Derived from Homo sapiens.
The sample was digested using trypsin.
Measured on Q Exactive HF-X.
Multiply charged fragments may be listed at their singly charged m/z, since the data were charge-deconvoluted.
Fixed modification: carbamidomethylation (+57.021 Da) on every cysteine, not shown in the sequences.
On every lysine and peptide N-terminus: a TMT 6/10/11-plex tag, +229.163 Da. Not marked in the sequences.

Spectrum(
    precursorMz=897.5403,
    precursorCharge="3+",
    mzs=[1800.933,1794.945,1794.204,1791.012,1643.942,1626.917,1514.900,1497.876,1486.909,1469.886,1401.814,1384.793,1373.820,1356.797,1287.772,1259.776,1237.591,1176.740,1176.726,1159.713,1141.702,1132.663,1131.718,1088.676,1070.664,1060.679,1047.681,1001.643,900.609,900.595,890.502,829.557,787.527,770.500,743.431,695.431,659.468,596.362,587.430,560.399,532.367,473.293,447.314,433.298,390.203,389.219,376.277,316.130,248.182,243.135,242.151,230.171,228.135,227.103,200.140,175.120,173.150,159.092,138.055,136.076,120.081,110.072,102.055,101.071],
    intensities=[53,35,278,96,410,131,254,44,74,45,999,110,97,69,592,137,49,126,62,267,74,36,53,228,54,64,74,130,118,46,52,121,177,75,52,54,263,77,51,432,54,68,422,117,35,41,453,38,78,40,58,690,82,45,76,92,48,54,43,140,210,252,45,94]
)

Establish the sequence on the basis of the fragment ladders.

The precursor at m/z 897.5403, charge 3+, has a neutral mass of 2689.599 Da.

y ions in order from the C-terminus, measured from water plus a proton (19.018):
y1 376.277: +357.259 = K(+229.16)
y2 447.314: +71.037 = A
y3 560.399: +113.085 = L/I
y4 659.468: +99.069 = V
y5 787.527: +128.059 = Q
y6 900.609: +113.082 = L/I
y7 1047.681: +147.072 = F
y8 1176.726: +129.045 = E
From the last y ion up to MH+: 1513.88 = a gap (residues unknown)

We read the b series from the N-terminus, starting from a proton (1.007):
b1 587.430: +586.423 = K(+229.16) with the terminal +229.16
b3 829.557: +242.127 = a gap consistent with E + L/I
b4 900.595: +71.038 = A
b5 1001.643: +101.048 = T
b6 1088.676: +87.033 = S
b7 1159.713: +71.037 = A
b8 1287.772: +128.059 = Q
b9 1401.814: +114.042 = N
b10 1514.900: +113.086 = L/I
b11 1643.942: +129.042 = E
b12 1791.012: +147.070 = F

Reading, N- to C-terminus: K[gap 242.127]ATSAQNLEFLQVLAK (unresolved stretches are given as masses). Mass does not tell L from I, so L stands for either.

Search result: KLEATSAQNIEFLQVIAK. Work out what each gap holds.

242.127 Da is LE, whose residues add up to 242.127.
Total: 2689.599 Da calculated, 2689.599 Da from the precursor.

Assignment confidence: 99%
Peak annotations: 101.071 imm. Q | 102.055 imm. E | 120.081 imm. F | 200.140 internal-NI-CO | 228.135 internal-NI | 230.171 whole tag | 242.151 internal-LQ | 243.135 internal-LE | 376.277 y1 | 389.219 internal-FLQ | 390.203 internal-IEF | 447.314 y2 | 560.399 y3 | 587.430 b1 | 659.468 y4 | 770.500 y5-NH3 | 787.527 y5 | 829.557 b3 | 900.595 b4 | 900.609 y6 | 1001.643 b5 | 1047.681 y7 | 1060.679 a6 | 1070.664 b6-H2O | 1088.676 b6 | 1131.718 a7 | 1141.702 b7-H2O | 1159.713 b7 | 1176.726 y8 | 1259.776 a8 | 1287.772 b8 | 1373.820 a9 | 1384.793 b9-NH3 | 1401.814 b9 | 1486.909 a10 | 1497.876 b10-NH3 | 1514.900 b10 | 1626.917 b11-NH3 | 1643.942 b11 | 1791.012 b12